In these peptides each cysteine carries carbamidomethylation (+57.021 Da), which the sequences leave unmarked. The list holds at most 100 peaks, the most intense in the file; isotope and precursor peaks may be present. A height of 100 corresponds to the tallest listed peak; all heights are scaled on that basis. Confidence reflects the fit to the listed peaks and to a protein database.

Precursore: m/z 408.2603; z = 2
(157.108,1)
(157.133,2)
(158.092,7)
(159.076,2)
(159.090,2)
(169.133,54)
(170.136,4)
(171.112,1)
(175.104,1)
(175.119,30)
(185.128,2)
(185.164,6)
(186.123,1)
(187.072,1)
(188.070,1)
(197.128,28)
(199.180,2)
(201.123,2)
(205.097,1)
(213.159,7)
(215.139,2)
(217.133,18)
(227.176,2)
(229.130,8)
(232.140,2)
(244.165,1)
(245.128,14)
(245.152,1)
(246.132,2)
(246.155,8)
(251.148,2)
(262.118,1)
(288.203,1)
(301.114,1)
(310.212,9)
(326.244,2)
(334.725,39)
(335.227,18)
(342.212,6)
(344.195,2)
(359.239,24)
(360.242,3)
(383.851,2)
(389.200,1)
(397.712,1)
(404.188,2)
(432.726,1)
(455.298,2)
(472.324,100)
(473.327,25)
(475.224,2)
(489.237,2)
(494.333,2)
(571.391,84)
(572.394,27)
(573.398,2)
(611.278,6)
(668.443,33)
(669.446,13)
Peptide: FPVLLAR
Confidence in the match: almost certain
Also possible: none in contention
Formula: C40H66N10O8; Mass error: -0.6 ppm; Explained intensity: 93%; Bonds covered: 6 of 6; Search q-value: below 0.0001; Protein: DNA-binding response regulator (SPO3426, Q5LMY6); Protein positions: 110-116
Peak identities:
y1 +R: 175.119
y2 +A: 246.155
y3 +L: 359.239
y4 +L: 472.324
y5 +V: 571.391
y6 +P: 668.443
y6++: 334.725
b2 +FP: 245.128
b3 +V: 344.195
y1-H2O: 157.108
y1-NH3: 158.092
y2-NH3: 229.130
y3-NH3: 342.212
y4-NH3: 455.298
a2: 217.133
internal LA-CO: 157.133
internal PV-CO: 169.133
internal LA: 185.128
internal VL-CO: 185.164
internal PV: 197.128
internal LL-CO: 199.180
internal VL: 213.159
internal LL: 227.176
internal PVL: 310.212
internal VLL: 326.244
internal PVLLA: 494.333
internal PV-CO M+1: 170.136
b2 M+1: 246.132
y6++ M+1: 335.227
y3 M+1: 360.242
y4 M+1: 473.327
y5 M+1: 572.394
y5 M+2: 573.398
y6 M+1: 669.446

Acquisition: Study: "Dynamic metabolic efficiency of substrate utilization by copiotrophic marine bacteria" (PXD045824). The study covers Alteromonas macleodii and Ruegeria pomeroyi DSS-3. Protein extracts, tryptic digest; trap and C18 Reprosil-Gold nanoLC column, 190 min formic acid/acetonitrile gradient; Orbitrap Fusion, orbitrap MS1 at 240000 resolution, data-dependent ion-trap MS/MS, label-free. The digest was prepared with trypsin. Instrument = Orbitrap Fusion.